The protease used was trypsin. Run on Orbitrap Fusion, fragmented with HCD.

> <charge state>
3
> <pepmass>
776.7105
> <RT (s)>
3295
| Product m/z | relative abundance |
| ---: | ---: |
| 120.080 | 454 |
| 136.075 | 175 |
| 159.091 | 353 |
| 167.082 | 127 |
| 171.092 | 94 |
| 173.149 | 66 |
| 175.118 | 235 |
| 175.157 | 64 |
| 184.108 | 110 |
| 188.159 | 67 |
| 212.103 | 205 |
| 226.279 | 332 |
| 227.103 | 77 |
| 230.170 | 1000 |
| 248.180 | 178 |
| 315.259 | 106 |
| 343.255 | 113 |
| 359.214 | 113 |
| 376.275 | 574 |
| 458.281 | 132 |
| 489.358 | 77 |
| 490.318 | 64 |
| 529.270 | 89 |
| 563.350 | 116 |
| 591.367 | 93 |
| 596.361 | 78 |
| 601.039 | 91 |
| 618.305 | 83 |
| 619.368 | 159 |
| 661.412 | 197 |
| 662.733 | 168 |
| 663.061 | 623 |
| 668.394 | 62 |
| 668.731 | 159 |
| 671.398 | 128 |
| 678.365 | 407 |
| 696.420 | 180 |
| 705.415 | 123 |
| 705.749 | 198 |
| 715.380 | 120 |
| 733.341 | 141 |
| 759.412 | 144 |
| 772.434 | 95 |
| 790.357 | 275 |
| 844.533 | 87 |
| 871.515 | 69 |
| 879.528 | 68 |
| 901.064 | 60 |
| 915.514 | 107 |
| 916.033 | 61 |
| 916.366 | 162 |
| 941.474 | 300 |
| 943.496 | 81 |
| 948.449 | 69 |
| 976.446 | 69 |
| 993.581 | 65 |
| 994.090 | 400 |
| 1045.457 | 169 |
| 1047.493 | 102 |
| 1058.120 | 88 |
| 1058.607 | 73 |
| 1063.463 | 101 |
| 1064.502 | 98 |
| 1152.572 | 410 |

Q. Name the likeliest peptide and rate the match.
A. [TMT6plex]-EVC[Carbamidomethyl]DGWSLPNPEYYTLR (0.99)

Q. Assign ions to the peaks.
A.
- imm Y, 136.075
- imm W, 159.091
- y1, 175.118
- cleaved tag, 230.170
- b1, 359.214
- b2, 458.281
- b3, 618.305
- y5, 715.380
- b4, 733.341
- b5, 790.357
- y7, 941.474
- a6, 948.449
- b6, 976.446
- b7-H2O, 1045.457
- b7, 1063.463
- y9, 1152.572

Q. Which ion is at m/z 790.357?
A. Ion: b5. m/z: 790.357. Corresponds to the first 5 residues (EVCDG), charge 1+.